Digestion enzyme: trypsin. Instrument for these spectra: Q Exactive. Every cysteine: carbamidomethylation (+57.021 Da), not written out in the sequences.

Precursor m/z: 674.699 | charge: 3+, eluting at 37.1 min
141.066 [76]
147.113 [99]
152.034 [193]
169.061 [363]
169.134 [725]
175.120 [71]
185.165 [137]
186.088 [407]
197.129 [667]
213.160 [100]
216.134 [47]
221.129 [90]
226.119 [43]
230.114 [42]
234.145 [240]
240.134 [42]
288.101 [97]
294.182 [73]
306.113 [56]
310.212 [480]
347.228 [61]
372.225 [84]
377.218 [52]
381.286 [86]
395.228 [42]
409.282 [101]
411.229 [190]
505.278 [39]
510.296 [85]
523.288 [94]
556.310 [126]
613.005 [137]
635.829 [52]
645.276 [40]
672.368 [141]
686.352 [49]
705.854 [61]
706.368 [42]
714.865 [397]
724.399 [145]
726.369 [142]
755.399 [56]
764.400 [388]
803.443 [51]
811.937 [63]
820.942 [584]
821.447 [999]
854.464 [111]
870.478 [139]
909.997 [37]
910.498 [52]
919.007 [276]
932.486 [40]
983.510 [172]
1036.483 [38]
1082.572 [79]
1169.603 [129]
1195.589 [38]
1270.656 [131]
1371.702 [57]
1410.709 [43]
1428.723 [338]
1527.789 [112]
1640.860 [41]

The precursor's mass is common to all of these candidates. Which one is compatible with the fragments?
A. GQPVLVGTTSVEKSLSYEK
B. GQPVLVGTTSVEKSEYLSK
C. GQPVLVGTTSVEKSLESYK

GQPVLVGTTSVEKSEYLSK, option B. Matching the b and y ions to the spectrum gives 19 for A, 22 for B and 19 for C.

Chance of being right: 0.99
What each peak is: 147.11 = y1 | 169.06 = b2-NH3 | 169.13 = int(PV-CO) | 185.17 = int(VL-CO) | 186.09 = b2 | 197.13 = int(PV) | 213.16 = int(VL) | 216.13 = y2-H2O | 226.12 = int(QP) | 234.15 = y2 | 310.21 = int(PVL) | 347.23 = y3 | 409.28 = int(PVLV) | 510.30 = y4 | 613.01 = y17³⁺ | 635.83 = y11²⁺ | 686.35 = y12²⁺ | 705.85 = y13-H2O²⁺ | 714.87 = y13²⁺ | 726.37 = y6 | 755.40 = y14-H2O²⁺ | 764.40 = y14²⁺ | 811.94 = y15-H2O²⁺ | 820.94 = y15²⁺ | 821.45 = y15²⁺ iso1 | 854.46 = y7 | 870.48 = y16²⁺ | 910.00 = y17-H2O²⁺ | 910.50 = y17-NH3²⁺ | 919.01 = y17²⁺ | 983.51 = y8 | 1082.57 = y9 | 1169.60 = y10 | 1270.66 = y11 | 1371.70 = y12 | 1410.71 = y13-H2O | 1428.72 = y13 | 1527.79 = y14 | 1640.86 = y15